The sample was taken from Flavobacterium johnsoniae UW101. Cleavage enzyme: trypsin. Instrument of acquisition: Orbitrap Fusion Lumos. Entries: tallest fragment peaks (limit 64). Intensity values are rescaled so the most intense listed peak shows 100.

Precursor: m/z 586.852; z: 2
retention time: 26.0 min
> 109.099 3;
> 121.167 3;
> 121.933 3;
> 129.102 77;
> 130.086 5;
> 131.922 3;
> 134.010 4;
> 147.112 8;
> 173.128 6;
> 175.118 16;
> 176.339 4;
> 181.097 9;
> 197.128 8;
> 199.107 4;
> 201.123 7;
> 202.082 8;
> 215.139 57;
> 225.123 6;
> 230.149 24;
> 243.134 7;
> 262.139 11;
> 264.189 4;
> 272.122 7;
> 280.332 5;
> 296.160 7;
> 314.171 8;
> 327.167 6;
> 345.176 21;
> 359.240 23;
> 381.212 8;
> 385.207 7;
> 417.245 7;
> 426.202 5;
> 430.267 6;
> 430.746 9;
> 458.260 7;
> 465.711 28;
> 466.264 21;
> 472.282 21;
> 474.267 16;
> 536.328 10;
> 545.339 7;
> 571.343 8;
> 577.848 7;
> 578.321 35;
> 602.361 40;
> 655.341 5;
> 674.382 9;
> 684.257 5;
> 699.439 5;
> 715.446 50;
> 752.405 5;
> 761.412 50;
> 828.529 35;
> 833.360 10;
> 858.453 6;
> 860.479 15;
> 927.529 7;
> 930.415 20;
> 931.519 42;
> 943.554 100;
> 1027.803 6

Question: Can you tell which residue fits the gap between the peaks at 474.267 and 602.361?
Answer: The gap amounts to 128.094; the matching residue is lysine (K) at residue mass 128.095.

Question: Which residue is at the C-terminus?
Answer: Arginine (R).

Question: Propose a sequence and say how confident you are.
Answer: TKDIIKDALR - confident

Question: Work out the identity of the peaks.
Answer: [(175.118, "y1"), (359.240, "y3"), (474.267, "y4"), (602.361, "y5"), (715.446, "y6"), (828.529, "y7"), (943.554, "y8"), (472.282, "y8^2"), (536.328, "y9^2"), (230.149, "b2"), (345.176, "b3"), (458.260, "b4"), (571.343, "b5"), (699.439, "b6"), (327.167, "b3-H2O"), (430.267, "a4"), (577.848, "precursor-H2O^2")]
Likely interfering peptide: EIAVSEKLER (2+, m/z 587.33): b2 243.134, b3 314.171, y3 417.245, y4 545.339, y5 674.382, y6 761.412, y7 860.479, y8 931.519